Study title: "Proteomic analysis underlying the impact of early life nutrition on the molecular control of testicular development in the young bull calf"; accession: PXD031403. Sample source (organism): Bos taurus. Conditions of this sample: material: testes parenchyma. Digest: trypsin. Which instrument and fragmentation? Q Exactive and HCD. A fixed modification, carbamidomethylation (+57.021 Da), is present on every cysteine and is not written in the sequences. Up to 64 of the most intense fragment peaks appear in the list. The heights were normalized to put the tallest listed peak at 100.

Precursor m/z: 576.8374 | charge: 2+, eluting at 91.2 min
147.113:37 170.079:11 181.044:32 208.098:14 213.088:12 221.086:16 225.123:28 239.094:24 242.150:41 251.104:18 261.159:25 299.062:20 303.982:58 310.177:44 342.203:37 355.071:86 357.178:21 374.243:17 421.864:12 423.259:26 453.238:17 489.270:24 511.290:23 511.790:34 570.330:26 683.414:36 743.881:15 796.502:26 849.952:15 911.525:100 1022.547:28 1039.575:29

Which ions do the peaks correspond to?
{"147.113": "y1 +K", "310.177": "y2 +Y", "423.259": "y3 +L", "570.330": "y4 +F", "683.414": "y5 +L", "796.502": "y6 +I", "911.525": "y7 +D", "1039.575": "y8 +Q", "242.150": "b2 +IQ", "357.178": "b3 +D", "1022.547": "y8-NH3", "511.290": "y8-H2O++", "225.123": "b2-NH3", "453.238": "b4-NH3", "261.159": "internal LF", "342.203": "internal DIL", "374.243": "internal ILF", "489.270": "internal DILF"}

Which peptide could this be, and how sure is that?
1) IQDILFLYK | 99%

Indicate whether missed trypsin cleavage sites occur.
Missed cleavages: none.